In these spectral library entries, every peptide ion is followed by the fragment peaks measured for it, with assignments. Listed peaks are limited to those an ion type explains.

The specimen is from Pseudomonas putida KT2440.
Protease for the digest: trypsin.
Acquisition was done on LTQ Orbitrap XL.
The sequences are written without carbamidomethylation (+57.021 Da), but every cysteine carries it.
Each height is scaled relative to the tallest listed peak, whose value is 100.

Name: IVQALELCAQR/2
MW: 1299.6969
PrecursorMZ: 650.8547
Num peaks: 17
101.071 44 Imm-Q
175.118 9 y1
185.164 100 a2
200.103 22 internal QA
213.159 38 b2
228.134 9 internal VQ
341.218 39 b3
374.213 15 y3
412.256 25 b4
534.244 48 y4
535.773 61 y9-H2O 2+
647.325 51 y5
776.367 79 y6
889.455 73 y7
960.488 89 y8
1071.516 8 y9-NH3
1088.549 64 y9
Confidence: 99%

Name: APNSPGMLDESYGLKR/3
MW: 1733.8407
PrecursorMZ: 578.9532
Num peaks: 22
136.076 31 Imm-Y
141.102 19 a2
155.081 3 internal PG
169.097 11 b2
175.119 15 y1
212.103 18 internal PN
286.120 3 internal PGM
299.135 16 internal PNS
362.211 10 y6 2+
370.171 7 b4
473.319 32 y4
514.234 3 internal PGMLD
555.274 26 y15 3+
634.820 3 y11 2+
636.385 13 y5
683.344 100 y12 2+
723.418 21 y6
726.862 24 y13 2+
783.883 6 y14 2+
852.459 13 y7
967.481 30 y8
1080.567 12 y9
Confidence: 99%